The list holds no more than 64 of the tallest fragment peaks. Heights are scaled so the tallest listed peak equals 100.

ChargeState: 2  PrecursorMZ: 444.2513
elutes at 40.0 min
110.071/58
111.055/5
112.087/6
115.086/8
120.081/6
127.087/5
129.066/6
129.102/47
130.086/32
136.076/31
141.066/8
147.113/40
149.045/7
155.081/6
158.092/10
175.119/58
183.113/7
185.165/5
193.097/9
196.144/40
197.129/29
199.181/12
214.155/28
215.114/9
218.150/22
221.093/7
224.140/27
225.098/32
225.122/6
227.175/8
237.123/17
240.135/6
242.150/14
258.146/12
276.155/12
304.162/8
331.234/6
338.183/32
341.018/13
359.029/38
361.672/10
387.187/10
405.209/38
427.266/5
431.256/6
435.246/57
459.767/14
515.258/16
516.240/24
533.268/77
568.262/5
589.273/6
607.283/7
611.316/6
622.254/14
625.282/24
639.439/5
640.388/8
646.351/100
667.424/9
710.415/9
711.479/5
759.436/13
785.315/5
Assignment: QLIQTER (prob. 99%)
PTMs: none
Chemical formula: C37H66N12O13
Calculated mass: 886.4872 Da
Error: +0.9 ppm
Cleavages seen: 6 of 6
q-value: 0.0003
Protein: threonine-phosphate decarboxylase (GQ588_08405, A0A857DJI5)
Location: 269-275
Protein's organism: Dehalobacter restrictus
Measured neutral mass: 886.488 Da
Residues the ladder does not order: none
Fragment ions:
* 175.119 = y1
* 304.162 = y2
* 405.209 = y3
* 533.268 = y4
* 646.351 = y5
* 759.436 = y6
* 242.150 = b2
* 158.092 = y1-17
* 515.258 = y4-18
* 516.240 = y4-17
* 224.140 = b2-18
* 225.122 = b2-17
* 214.155 = a2
* 435.246 = p-18^2
* 112.087 = Imm-R-17

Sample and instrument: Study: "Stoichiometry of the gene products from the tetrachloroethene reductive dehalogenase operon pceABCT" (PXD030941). This one is from Dehalobacter restrictus. Cell-free extracts and soluble and membrane fractions from cultures grown on H2 with tetrachloroethene were analysed by discovery shotgun proteomics. These runs guided peptide selection for a targeted, heavy-peptide quantification. Proteolysis: trypsin. The fragmentation method was HCD, and the measurements were made on Orbitrap Exploris 480.